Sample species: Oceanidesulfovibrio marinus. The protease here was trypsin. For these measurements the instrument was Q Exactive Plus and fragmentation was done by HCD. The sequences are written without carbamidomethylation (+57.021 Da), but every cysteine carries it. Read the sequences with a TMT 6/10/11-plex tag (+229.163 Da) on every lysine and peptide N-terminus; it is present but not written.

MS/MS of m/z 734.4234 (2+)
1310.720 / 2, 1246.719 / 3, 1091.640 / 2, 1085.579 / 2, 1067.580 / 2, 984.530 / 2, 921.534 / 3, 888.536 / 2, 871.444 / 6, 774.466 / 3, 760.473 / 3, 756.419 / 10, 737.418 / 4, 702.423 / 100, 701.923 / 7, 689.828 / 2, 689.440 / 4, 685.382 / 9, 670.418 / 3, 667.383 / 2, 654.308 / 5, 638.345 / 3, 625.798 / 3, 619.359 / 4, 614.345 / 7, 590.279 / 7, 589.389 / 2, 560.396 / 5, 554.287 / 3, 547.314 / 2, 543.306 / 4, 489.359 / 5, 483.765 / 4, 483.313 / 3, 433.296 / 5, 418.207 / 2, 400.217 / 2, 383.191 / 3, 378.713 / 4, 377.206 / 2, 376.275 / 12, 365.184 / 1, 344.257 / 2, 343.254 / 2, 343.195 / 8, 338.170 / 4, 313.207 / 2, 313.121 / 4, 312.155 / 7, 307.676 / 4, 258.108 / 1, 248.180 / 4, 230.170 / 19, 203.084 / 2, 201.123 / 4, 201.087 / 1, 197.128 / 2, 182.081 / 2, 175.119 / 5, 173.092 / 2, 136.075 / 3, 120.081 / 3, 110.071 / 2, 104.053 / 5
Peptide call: M(ox)GLFGGAGVGK
Reliability: 0.90
Modifications: oxidation on M1
Molecular formula: C60[13C]8H112N14[15N]2O17S
Calculated mass: 1466.8321 Da
Explained intensity: 47%
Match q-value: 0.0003
Precursor neutral mass: 1466.832 Da
Residues the ladder does not order: G2-L3, G5-A7, G8-V9
Annotation: 702.423 = p-CH4SO++ | 230.170 = cleaved tag | 376.275 = y1 | 104.053 = Imm-M | 433.296 = y2 | 921.534 = y8 | 774.466 = y7 | 120.081 = Imm-F | 483.313 = b3-CH4SO | 589.389 = y4 | 547.314 = b3 | 377.206 = b1 | 1091.640 = y10